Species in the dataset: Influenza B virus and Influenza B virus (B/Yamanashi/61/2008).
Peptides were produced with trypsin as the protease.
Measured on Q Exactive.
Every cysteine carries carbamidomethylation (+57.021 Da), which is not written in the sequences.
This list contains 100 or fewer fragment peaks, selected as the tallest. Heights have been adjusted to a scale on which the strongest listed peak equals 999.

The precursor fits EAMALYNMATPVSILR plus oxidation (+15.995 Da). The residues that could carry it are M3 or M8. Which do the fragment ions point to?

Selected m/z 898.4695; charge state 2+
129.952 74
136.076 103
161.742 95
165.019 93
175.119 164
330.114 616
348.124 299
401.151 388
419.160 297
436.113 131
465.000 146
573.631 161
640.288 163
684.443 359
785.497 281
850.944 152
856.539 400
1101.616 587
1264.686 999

Localized to M3: EAM(+15.99)ALYNMATPVSILR. The evidence from b3 at 348.124, y10 at 1101.616 and y11 at 1264.686 fits M3 and not M8.

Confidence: 0.99
Fragment ions:
1264.686,y11
330.114,b3-18
1101.616,y10
856.539,y8
401.151,b4-18
684.443,y6
348.124,b3
419.160,b4
785.497,y7
175.119,y1
136.076,imm. Y